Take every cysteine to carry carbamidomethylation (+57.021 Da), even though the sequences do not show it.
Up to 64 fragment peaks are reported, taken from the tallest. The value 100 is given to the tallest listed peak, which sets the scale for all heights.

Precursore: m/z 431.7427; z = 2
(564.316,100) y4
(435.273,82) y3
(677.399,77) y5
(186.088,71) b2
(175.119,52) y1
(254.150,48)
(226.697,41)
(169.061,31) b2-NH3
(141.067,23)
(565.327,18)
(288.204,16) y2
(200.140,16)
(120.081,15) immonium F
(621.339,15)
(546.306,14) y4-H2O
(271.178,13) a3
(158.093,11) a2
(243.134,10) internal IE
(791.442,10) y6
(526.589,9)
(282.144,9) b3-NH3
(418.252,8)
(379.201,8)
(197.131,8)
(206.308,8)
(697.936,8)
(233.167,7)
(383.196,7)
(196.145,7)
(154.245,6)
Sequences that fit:
#1 ANIEFLR (prob. 99%)
Modifications: none | Chemical formula: C39H63N11O11 | Calculated monoisotopic mass: 861.4709 Da | Error: -0.0 ppm | Share of listed intensity explained: 68% | Taxon: Homo sapiens | Measured neutral mass: 861.471 Da | Order taken from the database: none

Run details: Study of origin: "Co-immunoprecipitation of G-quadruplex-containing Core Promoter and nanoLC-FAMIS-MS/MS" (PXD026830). Species sampled: Homo sapiens. The digest was prepared with trypsin. Instrument and fragmentation method: Orbitrap Exploris 480, HCD.